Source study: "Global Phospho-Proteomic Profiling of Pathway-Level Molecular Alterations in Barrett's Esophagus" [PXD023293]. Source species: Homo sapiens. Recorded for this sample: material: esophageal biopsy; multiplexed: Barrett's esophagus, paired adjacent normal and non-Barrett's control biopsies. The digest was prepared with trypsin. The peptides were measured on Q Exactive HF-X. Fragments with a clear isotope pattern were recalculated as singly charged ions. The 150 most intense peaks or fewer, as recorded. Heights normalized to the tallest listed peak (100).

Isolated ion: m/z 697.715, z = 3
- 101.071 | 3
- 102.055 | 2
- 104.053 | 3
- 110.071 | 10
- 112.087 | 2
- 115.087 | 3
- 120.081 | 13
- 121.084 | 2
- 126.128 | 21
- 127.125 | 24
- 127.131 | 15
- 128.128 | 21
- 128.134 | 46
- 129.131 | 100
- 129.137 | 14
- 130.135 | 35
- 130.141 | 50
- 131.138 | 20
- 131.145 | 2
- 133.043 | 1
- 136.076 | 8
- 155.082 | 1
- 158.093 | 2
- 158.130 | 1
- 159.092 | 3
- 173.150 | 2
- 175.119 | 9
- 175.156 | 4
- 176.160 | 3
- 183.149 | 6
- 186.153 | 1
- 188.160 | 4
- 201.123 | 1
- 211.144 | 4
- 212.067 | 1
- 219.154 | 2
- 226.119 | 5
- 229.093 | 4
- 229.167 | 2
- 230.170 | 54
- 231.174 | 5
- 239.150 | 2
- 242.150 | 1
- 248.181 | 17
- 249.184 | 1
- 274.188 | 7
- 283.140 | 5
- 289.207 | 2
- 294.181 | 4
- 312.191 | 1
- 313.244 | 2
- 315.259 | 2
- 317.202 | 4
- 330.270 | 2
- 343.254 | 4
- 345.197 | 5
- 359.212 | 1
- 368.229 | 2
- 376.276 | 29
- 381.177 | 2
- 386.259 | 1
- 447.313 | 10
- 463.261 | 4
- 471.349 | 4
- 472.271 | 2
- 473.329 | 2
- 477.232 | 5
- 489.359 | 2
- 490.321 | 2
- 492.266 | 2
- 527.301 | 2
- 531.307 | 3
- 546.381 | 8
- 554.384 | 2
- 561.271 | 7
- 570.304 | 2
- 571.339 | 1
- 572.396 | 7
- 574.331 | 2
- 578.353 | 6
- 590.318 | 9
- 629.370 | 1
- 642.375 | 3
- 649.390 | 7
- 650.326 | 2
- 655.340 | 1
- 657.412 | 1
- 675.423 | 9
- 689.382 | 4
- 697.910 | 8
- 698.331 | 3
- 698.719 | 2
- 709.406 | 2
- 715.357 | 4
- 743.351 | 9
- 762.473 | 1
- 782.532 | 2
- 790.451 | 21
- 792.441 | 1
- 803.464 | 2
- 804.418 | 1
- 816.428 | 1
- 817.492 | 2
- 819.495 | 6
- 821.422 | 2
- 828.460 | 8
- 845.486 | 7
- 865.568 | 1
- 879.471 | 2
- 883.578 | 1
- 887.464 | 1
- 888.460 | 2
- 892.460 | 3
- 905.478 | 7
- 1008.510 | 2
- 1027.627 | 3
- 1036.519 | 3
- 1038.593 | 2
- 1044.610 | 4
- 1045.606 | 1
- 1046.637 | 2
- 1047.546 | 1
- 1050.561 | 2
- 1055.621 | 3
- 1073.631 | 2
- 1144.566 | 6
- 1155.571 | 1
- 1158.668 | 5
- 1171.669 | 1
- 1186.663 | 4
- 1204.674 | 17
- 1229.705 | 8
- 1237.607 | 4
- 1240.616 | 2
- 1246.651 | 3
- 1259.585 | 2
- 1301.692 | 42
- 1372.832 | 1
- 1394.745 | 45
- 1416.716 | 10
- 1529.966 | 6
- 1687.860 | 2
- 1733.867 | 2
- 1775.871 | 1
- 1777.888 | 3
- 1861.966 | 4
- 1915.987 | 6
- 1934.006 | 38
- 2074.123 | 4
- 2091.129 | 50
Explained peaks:
102.055,Imm-E
104.053,Imm-M
112.087,Imm-R-NH3
126.128,tag reporter
127.125,tag reporter
127.131,tag reporter
128.128,tag reporter
128.134,tag reporter
129.131,tag reporter
129.137,tag reporter
130.135,tag reporter
130.141,tag reporter
131.138,tag reporter
131.145,tag reporter
133.043,Imm-C(cam)
230.170,intact tag
231.174,intact tag iso1
289.207,a1
317.202,b1
376.276,y1
463.261,b6-NH3++
471.349,y2-H2O
477.232,b2
489.359,y2
546.381,y3
590.318,b3
657.412,y4-H2O
675.423,y4
689.382,b4
790.451,y5
817.492,a5
828.460,b5-NH3
845.486,b5
887.464,y6-H2O
905.478,y6
1027.627,a7
1036.519,y7
1038.593,b7-NH3
1055.621,b7
1158.668,a8
1186.663,b8
1246.651,y9
1301.692,b9
1416.716,b10
2091.129,parent
Sequences that fit: {"[TMT6plex]-SC[Carbamidomethyl]LVRPLMN[Deamidated]DEGLK[TMT6plex]": "99%"}
Modified residues: a TMT 6/10/11-plex tag on the N-terminus, carbamidomethylation on C2, deamidation on N9 and a TMT 6/10/11-plex tag on K14; Monoisotopic mass: 2090.1270 Da; Matched intensity: 60%; Bonds covered: 12 of 13; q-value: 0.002; Stretches of unproven order: P6-L7